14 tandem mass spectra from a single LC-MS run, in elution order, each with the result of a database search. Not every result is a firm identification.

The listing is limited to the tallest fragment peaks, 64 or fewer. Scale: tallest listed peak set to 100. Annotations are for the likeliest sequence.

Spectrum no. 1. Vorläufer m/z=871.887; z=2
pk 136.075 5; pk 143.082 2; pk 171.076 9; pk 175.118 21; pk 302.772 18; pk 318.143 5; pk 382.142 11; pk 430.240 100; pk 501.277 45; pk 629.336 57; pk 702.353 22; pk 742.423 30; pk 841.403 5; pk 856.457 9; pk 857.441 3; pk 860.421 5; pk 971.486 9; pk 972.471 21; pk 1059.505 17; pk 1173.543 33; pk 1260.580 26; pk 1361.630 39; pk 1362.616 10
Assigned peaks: y(1) = 175.12; y(4) = 430.24; y(5) = 501.28; y(7) = 629.34; y(8) = 742.42; y(9) = 857.44; y(10) = 972.47; y(11) = 1059.51; y(12) = 1173.54; y(13) = 1260.58; y(14) = 1361.63; b(3) = 382.14; b(3)-CH4SO = 318.14; int. AA = 143.08; immonium Y = 136.08
Candidates: {"YAM(ox)TSNSDN(deam)LGAAPSAR": "probable, 90%"}
Calculated mass: 1741.7577 Da
Cleavages seen: 11 of 16
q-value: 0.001

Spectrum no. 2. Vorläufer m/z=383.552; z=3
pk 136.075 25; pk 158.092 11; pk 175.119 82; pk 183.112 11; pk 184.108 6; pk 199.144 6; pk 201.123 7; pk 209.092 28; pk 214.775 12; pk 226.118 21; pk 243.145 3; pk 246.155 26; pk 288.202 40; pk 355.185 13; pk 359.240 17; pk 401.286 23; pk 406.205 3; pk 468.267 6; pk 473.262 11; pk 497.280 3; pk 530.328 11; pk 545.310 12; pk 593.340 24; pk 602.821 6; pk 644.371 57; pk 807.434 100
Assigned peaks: y(1) = 175.12; y(2) = 288.20; y(3) = 401.29; y(4) = 530.33; y(5) = 644.37; y(6) = 807.43; y(7)^2+ = 468.27; y(1)-NH3 = 158.09; int. NK = 243.15; int. NKY = 406.21; immonium Y = 136.08
Candidates: {"VNKYNQ(deam)LLR": "probable, 90%", "VNKYN(deam)QLLR": "unlikely, 5%"}
Calculated mass: 1147.6350 Da
Cleavages seen: 7 of 8
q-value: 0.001

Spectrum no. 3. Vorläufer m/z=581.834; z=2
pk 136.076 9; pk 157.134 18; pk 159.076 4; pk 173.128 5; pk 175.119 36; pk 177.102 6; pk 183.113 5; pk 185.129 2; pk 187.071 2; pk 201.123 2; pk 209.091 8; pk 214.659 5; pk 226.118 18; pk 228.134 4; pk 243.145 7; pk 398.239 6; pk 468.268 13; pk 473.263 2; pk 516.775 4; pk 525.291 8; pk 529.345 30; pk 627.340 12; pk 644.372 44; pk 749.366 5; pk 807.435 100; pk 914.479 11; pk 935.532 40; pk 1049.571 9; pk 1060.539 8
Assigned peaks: y(1) = 175.12; y(4) = 529.35; y(5) = 644.37; y(6) = 807.44; y(7) = 935.53; y(7)^2+ = 468.27; y(8) = 1049.57; y(8)^2+ = 525.29; b(2) = 228.13; y(5)-NH3 = 627.34; y(8)-NH3^2+ = 516.78; int. NK = 243.15; immonium Y = 136.08
Candidates: {"INKYN(deam)QLLR": "probable, 95%"}
Calculated mass: 1161.6506 Da
Cleavages seen: 6 of 8
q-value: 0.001

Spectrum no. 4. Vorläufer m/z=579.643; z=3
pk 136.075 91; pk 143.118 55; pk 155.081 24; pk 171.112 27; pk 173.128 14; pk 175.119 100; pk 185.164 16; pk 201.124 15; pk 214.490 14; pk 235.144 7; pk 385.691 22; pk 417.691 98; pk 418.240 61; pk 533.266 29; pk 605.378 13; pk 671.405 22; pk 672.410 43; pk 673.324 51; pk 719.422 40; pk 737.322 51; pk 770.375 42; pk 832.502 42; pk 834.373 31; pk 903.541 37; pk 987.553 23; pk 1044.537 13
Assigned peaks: y(1) = 175.12; y(4) = 418.24; y(5) = 533.27; y(7) = 737.32; y(8) = 834.37; y(8)^2+ = 417.69; b(2) = 171.11; b(6) = 605.38; b(8) = 719.42; b(9) = 832.50; b(10) = 903.54; y(7)-CH4SO = 673.32; y(8)-CH4SO = 770.38; y(8)-CH4SO^2+ = 385.69; a(2) = 143.12; int. PG = 155.08
Candidates: {"VAIIHAGGLAPGM(ox)N(deam)TAAR": "confident, 98%"}
Calculated mass: 1735.9039 Da
Cleavages seen: 9 of 17
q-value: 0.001

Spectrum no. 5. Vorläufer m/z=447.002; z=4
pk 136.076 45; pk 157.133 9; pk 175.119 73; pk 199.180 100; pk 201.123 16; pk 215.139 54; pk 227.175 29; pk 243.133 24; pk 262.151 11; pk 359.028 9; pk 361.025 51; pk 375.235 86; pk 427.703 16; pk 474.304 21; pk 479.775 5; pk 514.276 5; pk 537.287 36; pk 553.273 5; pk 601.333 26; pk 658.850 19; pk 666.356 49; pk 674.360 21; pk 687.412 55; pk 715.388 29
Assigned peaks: y(1) = 175.12; y(2) = 262.15; y(3) = 375.24; y(4) = 474.30; y(6) = 687.41; y(8)^2+ = 479.78; y(9)^2+ = 537.29; y(10)^2+ = 601.33; y(11)^2+ = 658.85; y(12)^2+ = 715.39; b(2) = 227.18; a(2) = 199.18; int. LS = 201.12; int. IE-CO = 215.14; int. IE = 243.13
Candidates: {"IIELDKN(deam)RN(deam)NVVLSR": "likely, 75%", "IIELDKN(deam)RNN(deam)VVLSR": "unlikely, 15%", "IIELDKNRN(deam)N(deam)VVLSR": "unlikely, 5%"}

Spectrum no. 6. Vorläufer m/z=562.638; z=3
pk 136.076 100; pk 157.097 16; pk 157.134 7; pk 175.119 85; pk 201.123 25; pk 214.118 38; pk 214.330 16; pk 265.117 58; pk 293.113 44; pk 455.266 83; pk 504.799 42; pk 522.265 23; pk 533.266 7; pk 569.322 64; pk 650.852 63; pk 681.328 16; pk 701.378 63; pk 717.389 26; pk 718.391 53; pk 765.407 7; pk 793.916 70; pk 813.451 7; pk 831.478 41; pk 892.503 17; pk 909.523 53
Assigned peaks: y(1) = 175.12; y(8) = 909.52; y(8)^2+ = 455.27; y(9)^2+ = 504.80; y(10)^2+ = 569.32; y(11)^2+ = 650.85; y(12)^2+ = 701.38; y(14)^2+ = 765.41; y(15)^2+ = 793.92; b(2) = 157.10; b(3) = 214.12; y(8)-NH3 = 892.50; int. TY = 265.12; int. YQ(deam) = 293.11; immonium Y = 136.08
Candidates: {"VGGATYQ(deam)VPVEVRPGR": "confident, 99%"}
Calculated mass: 1684.8897 Da
Cleavages seen: 9 of 15
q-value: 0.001

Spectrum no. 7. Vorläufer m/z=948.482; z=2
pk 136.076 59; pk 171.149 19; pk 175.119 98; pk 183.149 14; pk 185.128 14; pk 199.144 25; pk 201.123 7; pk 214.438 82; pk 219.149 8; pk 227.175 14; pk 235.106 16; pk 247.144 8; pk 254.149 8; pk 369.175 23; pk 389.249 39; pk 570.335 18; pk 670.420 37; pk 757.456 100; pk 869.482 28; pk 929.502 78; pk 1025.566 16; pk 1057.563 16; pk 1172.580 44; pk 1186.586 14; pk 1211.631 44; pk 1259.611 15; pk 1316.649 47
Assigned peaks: y(1) = 175.12; y(3) = 389.25; y(6) = 670.42; y(7) = 757.46; y(9) = 929.50; y(10) = 1057.56; y(11) = 1172.58; y(12) = 1259.61; y(13) = 1316.65; b(2) = 199.14; a(2) = 171.15; int. AI = 185.13; int. VF-CO = 219.15; int. IL = 227.18; int. FS = 235.11; int. VF = 247.14
Candidates: {"VVFSFGSN(deam)QGDSPAILTR": "probable, 95%"}
Calculated mass: 1894.9425 Da
Cleavages seen: 10 of 17
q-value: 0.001

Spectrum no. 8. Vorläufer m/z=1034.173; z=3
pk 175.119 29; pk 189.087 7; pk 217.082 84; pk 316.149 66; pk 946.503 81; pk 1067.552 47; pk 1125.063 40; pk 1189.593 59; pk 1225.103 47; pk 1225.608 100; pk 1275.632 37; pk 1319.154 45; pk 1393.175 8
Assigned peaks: y(1) = 175.12; y(16)^2+ = 946.50; y(18)^2+ = 1067.55; y(19)^2+ = 1125.06; y(20)^2+ = 1189.59; y(21)^2+ = 1225.10; y(22)^2+ = 1275.63; y(23)^2+ = 1319.15; b(2) = 217.08; b(3) = 316.15; a(2) = 189.09; y(21)^2+ 13C = 1225.61
Candidates: {"SEVFSTAEDNQPSVLIQVYQGEREFAR picked at isotope +1": "probable, 90%"}
Calculated mass: 3098.4945 Da
Cleavages seen: 10 of 26
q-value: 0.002

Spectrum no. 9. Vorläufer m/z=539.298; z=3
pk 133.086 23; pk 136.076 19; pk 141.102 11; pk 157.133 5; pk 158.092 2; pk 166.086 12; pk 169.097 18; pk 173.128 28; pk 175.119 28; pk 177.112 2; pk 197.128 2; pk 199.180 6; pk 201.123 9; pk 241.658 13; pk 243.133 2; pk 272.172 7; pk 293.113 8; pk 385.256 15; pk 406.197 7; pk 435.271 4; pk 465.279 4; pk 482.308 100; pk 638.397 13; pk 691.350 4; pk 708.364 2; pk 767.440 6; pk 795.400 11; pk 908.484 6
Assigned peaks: y(1) = 175.12; y(3) = 385.26; y(4) = 482.31; y(4)^2+ = 241.66; y(6) = 638.40; y(7) = 767.44; b(2) = 201.12; y(1)-NH3 = 158.09; y(4)-NH3 = 465.28; a(2) = 173.13; int. VP = 197.13; int. EL = 243.13; int. YE = 293.11; int. YEL = 406.20; immonium Y = 136.08
Candidates: {"TVYELIEEGVPPLR picked at isotope +1": "possible, 45%", "TVYELLEEGVPPLR picked at isotope +1": "possible, 45%"}

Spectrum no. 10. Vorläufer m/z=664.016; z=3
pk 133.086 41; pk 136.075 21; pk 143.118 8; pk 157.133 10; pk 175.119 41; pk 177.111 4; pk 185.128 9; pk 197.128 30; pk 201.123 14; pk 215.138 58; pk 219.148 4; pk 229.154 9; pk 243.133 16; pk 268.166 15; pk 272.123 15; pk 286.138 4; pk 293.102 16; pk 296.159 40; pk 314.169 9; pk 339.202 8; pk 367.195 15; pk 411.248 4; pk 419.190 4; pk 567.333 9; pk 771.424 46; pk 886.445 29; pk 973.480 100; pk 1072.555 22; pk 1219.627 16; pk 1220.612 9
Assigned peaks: y(1) = 175.12; y(3) = 411.25; y(5) = 567.33; y(7) = 771.42; y(8) = 886.45; y(9) = 973.48; y(10) = 1072.56; y(11) = 1219.63; b(2) = 243.13; b(3) = 314.17; b(3)-H2O = 296.16; b(4)-H2O = 367.20; a(2) = 215.14; int. LA-CO = 157.13; int. LA = 185.13; int. GDV = 272.12; int. LGD = 286.14; int. GDVF = 419.19
Candidates: {"ELAALGDVFVSDGFGVVHR picked at isotope +2": "confident, 99%"}
Calculated mass: 1987.0163 Da
Cleavages seen: 10 of 18
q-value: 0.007

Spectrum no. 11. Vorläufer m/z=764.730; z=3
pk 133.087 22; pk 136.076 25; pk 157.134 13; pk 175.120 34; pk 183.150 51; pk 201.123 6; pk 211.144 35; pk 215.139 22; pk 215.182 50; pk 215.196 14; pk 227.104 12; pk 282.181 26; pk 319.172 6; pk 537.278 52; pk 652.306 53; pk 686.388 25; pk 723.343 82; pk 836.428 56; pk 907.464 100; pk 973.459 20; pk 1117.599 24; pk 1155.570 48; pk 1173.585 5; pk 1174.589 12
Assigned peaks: y(1) = 175.12; y(3) = 319.17; y(5) = 537.28; y(6) = 652.31; y(7) = 723.34; y(8) = 836.43; y(9) = 907.46; y(11) = 1117.60; b(7) = 686.39; b(10) = 973.46; b(12) = 1173.59; b(12)-H2O = 1155.57; int. PI-CO = 183.15; int. LS = 201.12; int. PI = 211.14; int. TL = 215.14; int. PIA = 282.18; b(12) 13C = 1174.59
Candidates: {"APGFTLVGN(deam)DLSPIALADFAGSR picked at isotope +2": "probable, 90%"}
Calculated mass: 2289.1641 Da
Cleavages seen: 10 of 22

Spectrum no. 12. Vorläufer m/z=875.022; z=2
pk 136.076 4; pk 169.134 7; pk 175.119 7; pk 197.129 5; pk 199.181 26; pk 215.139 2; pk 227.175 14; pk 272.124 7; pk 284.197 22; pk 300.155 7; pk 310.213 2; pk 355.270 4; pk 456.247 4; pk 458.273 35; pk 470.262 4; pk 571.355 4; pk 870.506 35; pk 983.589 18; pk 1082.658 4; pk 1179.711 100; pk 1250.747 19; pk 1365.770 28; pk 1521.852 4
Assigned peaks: y(1) = 175.12; y(4) = 458.27; y(5) = 571.36; y(8) = 870.51; y(9) = 983.59; y(10) = 1082.66; y(11) = 1179.71; y(12) = 1250.75; y(13) = 1365.77; y(15) = 1521.85; b(2) = 227.18; b(3) = 284.20; a(2) = 199.18; int. PV-CO = 169.13; int. PV = 197.13; int. GVD = 272.12; int. LGE = 300.16; int. PVL = 310.21
Candidates: {"LLGVDAPVLGELLPVSR picked at isotope +1": "confident, 99%"}
Calculated mass: 1747.0244 Da
Cleavages seen: 11 of 16
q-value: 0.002

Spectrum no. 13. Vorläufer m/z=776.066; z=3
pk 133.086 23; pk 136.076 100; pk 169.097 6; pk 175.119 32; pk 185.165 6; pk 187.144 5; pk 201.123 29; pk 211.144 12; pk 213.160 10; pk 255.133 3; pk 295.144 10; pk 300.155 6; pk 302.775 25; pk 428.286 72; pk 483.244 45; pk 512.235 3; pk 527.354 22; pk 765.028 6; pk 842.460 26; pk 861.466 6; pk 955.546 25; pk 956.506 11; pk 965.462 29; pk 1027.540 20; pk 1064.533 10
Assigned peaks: y(4) = 428.29; y(9) = 956.51; y(10) = 1027.54; b(2) = 295.14; b(8) = 965.46; b(9) = 1064.53; int. PA = 169.10; int. LGE = 300.16; immonium Y = 136.08
Candidates: {"FFLGEIEEVYAAGQN(deam)LDPALK picked at isotope +1": "likely, 65%", "FFLGEIEEVYAAGQ(deam)NLDPALK picked at isotope +1": "unlikely, 15%"}

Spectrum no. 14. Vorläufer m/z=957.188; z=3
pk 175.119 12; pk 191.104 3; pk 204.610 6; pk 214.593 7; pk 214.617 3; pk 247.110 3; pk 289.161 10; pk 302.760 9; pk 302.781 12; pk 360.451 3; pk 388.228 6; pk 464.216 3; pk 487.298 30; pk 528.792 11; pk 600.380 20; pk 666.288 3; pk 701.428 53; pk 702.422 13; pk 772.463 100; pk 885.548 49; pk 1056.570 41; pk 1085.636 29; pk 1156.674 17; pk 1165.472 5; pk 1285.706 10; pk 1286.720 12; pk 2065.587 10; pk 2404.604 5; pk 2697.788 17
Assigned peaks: y(1) = 175.12; y(2) = 289.16; y(3) = 388.23; y(4) = 487.30; y(5) = 600.38; y(6) = 701.43; y(7) = 772.46; y(8) = 885.55; y(10) = 1085.64; y(11) = 1156.67; y(12) = 1285.71; b(2) = 247.11; b(10) = 1056.57; b(10)^2+ = 528.79; y(12) 13C = 1286.72
Candidates: {"VM(ox)Q(deam)TGKPLAIIAEDVEAEALATLVVNR picked at isotope +1": "probable, 90%"}
Calculated mass: 2867.5314 Da
Cleavages seen: 13 of 26

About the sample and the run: Sample details: organism: Homo sapiens (ancient); material: dental calculus; extract: demineralized, SP3 protein extraction. Enzyme used for proteolysis: trypsin. Instrument for these spectra: Q Exactive.